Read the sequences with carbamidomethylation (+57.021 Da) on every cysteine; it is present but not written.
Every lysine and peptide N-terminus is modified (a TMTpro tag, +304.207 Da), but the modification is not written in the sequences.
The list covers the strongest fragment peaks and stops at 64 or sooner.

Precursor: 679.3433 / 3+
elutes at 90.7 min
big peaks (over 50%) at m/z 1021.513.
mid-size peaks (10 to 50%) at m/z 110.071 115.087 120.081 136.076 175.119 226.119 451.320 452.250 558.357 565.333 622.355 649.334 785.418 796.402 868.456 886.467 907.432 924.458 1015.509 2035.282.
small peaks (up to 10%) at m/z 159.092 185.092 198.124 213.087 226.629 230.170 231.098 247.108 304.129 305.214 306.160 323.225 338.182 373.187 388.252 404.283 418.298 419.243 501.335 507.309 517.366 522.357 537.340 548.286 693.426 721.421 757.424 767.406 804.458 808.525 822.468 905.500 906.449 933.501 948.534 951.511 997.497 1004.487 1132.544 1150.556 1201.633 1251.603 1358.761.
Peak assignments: imm F = 120.081, imm Y = 136.076, y1 = 175.119, internal-PQ-CO = 198.124, internal-TE-H2O = 213.087, internal-PQ = 226.119, internal-TE = 231.098, intact tag = 305.214, y2 = 306.160, internal-PQF = 373.187, y3 = 419.243, b1 = 452.250, b2-CH4SO = 501.335, a2 = 537.340, y4 = 548.286, b3-CH4SO = 558.357, b2 = 565.333, b3 = 622.355, y5 = 649.334, b4-CH4SO = 721.421, a4 = 757.424, b4-H2O = 767.406, b4 = 785.418, y6 = 796.402, b5-CH4SO = 822.468, b5-H2O = 868.456, b5 = 886.467, y7-H2O = 906.449, y7-NH3 = 907.432, y7 = 924.458, b6-CH4SO = 951.511, b6-H2O = 997.497, y8-NH3 = 1004.487, b6 = 1015.509, y8 = 1021.513, y9-H2O = 1132.544, y9 = 1150.556, y10 = 1251.603
Sequences that fit:
1. M(ox)LGYTEPQFTELMR - 0.99
Modified residues: oxidation on M1; Chemical formula: C84[13C]7H143N19[15N]2O27S2; Calculated mass: 2035.0079 Da; Share of listed intensity explained: 74%; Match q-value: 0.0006; Neutral mass: 2035.008 Da; Termini: one end was not made by the enzyme

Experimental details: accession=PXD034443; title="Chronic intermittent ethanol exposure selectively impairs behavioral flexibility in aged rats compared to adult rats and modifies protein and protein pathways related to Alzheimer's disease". The sample was prepared from Rattus norvegicus. Sample conditions: material: hippocampus; time: young adult (8 weeks old at start); tmt mix: ethanol gavage and water gavage rats; fraction: 6. Digested with trypsin. Spectra from Q Exactive HF.